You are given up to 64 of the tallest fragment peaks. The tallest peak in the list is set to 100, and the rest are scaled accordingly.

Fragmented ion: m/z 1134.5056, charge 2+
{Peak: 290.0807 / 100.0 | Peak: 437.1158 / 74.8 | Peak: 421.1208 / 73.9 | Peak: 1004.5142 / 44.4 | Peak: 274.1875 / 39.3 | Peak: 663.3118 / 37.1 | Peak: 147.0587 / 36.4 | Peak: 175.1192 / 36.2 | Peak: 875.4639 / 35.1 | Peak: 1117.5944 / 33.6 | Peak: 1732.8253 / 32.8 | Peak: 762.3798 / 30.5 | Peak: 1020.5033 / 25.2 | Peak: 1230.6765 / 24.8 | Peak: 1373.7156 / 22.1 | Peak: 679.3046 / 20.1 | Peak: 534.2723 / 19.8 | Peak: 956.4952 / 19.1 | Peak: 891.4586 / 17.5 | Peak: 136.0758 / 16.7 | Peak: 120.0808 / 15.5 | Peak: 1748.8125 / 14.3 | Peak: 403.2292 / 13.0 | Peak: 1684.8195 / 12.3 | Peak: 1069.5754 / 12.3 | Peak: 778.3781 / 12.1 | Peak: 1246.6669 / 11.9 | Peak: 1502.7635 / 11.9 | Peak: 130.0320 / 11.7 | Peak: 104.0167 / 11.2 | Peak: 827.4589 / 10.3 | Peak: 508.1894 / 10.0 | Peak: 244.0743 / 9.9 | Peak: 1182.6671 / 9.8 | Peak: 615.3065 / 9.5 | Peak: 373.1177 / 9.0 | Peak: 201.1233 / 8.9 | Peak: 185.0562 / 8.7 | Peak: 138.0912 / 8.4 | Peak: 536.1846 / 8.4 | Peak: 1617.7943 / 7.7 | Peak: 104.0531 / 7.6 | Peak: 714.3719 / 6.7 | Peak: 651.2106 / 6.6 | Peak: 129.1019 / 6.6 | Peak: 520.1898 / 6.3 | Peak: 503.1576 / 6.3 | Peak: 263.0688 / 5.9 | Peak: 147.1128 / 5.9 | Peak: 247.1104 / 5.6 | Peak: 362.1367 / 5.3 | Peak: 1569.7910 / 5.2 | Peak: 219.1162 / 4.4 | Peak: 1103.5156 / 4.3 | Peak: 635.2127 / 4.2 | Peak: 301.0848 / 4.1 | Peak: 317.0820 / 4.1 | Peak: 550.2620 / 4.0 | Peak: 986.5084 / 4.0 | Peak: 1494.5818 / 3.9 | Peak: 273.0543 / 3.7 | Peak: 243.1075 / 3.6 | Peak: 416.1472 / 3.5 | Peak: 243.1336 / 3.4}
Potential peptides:
  C[+71.0371]DM[+15.9949]VDDEE[+14.0157]LLELVEMEVR [0.35]
Observed mass: 2266.997 Da
Interpreted peaks: y1 (175.1192); y2 (274.1875); y3 (403.2292); y4 (534.2723); y5 (663.3118); y6 (762.3798); y7 (875.4639); y8 (1004.5142); y9 (1117.5944); y10 (1230.6765); y12 (1502.7635); y13 (1617.7943); y14 (1732.8253); b2 (290.0807); b3 (437.1158); b4 (536.1846); b5 (651.2106); b3-CH4SO (373.1177); a1 (147.0587); a4 (508.1894); int(M[+15.9949]V-CO) (219.1162); int(LE) (243.1336); int(M[+15.9949]V) (247.1104); int(DM[+15.9949]) (263.0688); int(DM[+15.9949]V) (362.1367); immonium M (104.0531)

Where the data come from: The sample is from Bacillus subtilis subsp. subtilis str. 168. The sample: strain: 168. Proteins were digested with trypsin. The data come from Q Exactive.